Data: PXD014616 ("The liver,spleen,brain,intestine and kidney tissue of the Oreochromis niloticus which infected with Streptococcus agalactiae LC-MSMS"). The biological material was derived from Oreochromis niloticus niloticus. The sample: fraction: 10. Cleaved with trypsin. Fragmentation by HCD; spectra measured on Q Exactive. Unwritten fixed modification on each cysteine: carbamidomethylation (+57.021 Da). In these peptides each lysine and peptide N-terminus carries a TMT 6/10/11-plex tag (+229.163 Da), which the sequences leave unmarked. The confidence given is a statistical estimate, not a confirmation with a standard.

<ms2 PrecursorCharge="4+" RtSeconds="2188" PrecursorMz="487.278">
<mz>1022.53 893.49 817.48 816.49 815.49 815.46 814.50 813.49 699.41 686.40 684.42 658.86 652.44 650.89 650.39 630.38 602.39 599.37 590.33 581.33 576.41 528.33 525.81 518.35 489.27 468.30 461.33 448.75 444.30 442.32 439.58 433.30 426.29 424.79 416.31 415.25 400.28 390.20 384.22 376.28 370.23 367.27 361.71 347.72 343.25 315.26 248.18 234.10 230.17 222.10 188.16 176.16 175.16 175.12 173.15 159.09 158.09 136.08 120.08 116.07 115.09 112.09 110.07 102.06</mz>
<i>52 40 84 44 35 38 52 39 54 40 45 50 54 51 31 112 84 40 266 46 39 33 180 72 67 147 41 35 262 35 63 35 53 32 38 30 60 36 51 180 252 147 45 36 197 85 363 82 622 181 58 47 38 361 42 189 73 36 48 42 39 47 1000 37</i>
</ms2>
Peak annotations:
m/z 110.07: immonium H
m/z 230.17: cleaved tag
m/z 590.33: y_6++
m/z 444.30: b_2
m/z 343.25: b_1
m/z 159.09: immonium W
m/z 376.28: y_1
m/z 525.81: y_5++
m/z 468.30: y_4++
m/z 367.27: y_2++
m/z 630.38: b_3
m/z 315.26: a_1
m/z 602.39: a_3
m/z 439.58: y_7+++
m/z 426.29: b_2-H2O
m/z 384.22: b_4++
m/z 658.86: y_7++
m/z 581.33: y_6-H2O++
m/z 416.31: a_2
m/z 102.06: immonium E
m/z 448.75: b_5++
m/z 424.79: y_3++
Peptide: LTWHEDSDKK
Confidence: 0.99
Mods: only the fixed ones; Calculated monoisotopic mass: 1945.0878 Da; Bond coverage: 9 of 9; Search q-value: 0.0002; Observed mass: 1945.083 Da; Order taken from the database: none